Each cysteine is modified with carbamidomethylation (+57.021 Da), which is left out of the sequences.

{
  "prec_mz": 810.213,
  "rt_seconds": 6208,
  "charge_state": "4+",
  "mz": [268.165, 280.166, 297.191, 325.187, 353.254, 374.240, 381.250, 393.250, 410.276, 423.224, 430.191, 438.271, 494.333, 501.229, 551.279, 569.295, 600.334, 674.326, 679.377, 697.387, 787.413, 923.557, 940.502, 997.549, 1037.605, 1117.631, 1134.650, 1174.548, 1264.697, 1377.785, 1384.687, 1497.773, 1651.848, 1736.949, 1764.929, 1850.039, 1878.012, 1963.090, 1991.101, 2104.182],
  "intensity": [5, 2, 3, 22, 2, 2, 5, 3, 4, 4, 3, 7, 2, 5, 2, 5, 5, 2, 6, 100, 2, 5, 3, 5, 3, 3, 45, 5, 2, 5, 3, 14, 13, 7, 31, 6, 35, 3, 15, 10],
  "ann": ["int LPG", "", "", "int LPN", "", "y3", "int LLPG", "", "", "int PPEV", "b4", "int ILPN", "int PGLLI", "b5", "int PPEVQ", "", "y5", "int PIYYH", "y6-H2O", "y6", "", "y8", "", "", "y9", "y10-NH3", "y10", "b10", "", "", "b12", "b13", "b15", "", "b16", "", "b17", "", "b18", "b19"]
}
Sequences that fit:
- ADKDAPIYYHPLLPGLLILPNIIPPEVQK: 99%
Molecular formula: C155H245N35O40 | Theoretical neutral mass: 3236.8213 Da | From protein: mRNA N(6)-methyladenine demethylase (SMACR_03476, A0A8S8ZQA7) | Location: 79-107 | Residues whose order the peaks leave open: A1-D4, P6-H10, P11-L12, P14-G15, P25-E26, V27-K29

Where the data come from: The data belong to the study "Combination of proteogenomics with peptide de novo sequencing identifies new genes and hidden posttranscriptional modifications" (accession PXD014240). organism=Sordaria macrospora. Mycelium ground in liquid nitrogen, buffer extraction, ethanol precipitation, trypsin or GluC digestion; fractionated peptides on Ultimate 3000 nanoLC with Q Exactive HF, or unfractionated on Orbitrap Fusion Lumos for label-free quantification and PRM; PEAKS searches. Sample conditions: strain: R19027 (wild type); genotype: wild type; genome: PRJNA391581; material: mycelium; time: 7 days; medium: BMM liquid medium; method: trypsin digestion, pH 8. The proteins were cleaved with trypsin.